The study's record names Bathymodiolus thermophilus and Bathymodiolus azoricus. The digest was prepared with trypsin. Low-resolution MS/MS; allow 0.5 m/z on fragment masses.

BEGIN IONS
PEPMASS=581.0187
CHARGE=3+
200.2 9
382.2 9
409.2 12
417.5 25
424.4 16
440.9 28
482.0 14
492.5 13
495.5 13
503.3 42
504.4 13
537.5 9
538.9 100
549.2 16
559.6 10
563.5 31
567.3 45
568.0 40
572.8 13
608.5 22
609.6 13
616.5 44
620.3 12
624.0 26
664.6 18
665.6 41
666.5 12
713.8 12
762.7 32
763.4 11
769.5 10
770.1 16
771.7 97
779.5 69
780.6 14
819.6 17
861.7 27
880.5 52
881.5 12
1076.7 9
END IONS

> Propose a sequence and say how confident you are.
AKPVVIGPVTYLWLGK (near certain)

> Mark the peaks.
538.9: y9++; 771.7: y14++; 779.5: y6; 880.5: y7; 567.3: y10++; 616.5: y5; 503.3: y4; 665.6: b7; 762.7: b8; 563.5: b11++; 440.9: y7++; 861.7: b9; 624.0: y11++; 608.5: b6; 664.6: y12-H2O++; 780.6: y6 isotope; 504.4: y4 isotope; 495.5: b5; 666.5: b7 isotope; 620.3: b12++; 881.5: y7 isotope; 769.5: b14++; 382.2: b8++; 200.2: b2; 1076.7: y9

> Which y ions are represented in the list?
y4, y5, y6, y7, y9, y10, y11 and y14.

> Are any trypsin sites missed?
No site was missed.

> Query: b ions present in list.
b2, b5, b6, b7, b8, b9, b11, b12 and b14.

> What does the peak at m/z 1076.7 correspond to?
m/z 1076.7 corresponds to y9, i.e. the last 9 residues (PVTYLWLGK), charge 1+.